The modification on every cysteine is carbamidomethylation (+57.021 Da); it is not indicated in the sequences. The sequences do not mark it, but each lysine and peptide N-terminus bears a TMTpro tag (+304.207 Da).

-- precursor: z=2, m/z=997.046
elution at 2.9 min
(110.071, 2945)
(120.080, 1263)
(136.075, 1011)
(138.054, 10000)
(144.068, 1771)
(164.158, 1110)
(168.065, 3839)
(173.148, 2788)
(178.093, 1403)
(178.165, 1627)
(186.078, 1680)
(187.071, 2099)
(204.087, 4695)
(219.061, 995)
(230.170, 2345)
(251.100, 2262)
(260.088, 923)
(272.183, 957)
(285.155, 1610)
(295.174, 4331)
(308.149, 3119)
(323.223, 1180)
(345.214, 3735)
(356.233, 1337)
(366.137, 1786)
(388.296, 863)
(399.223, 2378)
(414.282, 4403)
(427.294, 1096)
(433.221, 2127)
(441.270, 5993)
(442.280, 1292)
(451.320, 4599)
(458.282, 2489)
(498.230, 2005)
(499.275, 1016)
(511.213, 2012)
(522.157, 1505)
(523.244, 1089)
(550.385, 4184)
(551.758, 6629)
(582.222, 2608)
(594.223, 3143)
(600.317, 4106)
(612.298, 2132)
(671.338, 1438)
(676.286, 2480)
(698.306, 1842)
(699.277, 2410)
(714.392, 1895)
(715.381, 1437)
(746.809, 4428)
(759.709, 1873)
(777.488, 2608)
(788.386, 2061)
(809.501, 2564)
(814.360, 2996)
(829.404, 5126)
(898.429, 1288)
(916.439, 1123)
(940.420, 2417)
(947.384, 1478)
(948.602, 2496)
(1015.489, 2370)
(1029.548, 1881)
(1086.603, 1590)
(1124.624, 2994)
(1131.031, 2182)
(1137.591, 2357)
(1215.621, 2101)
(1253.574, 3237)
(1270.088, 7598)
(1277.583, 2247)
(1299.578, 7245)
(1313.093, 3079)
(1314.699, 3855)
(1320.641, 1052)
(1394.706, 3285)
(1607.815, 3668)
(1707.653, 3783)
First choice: HGNTDSEGIVEVK - almost certain, 99%
Elemental formula: C73[13C]14H143N19[15N]4O29
Intensity explained: 17%
Cleavages seen: 8 of 12
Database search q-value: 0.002
Protein match: Complement factor I (CFI, P05156)
Residues: 118-130
Protein's organism: Homo sapiens
Fragment ions: {"110.071": "H immonium", "414.282": "a1", "442.280": "b1", "451.320": "y1", "523.244": "b7 2+", "550.385": "y2", "551.758": "b8 2+", "714.392": "b4", "829.404": "b5", "898.429": "b6-H2O", "916.439": "b6", "948.602": "y6"}

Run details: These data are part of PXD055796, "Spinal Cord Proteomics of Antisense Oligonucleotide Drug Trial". Sampled organism(s): Homo sapiens. Enzymatic digestion was performed using trypsin. Instrument = Orbitrap Astral; fragmentation = HCD.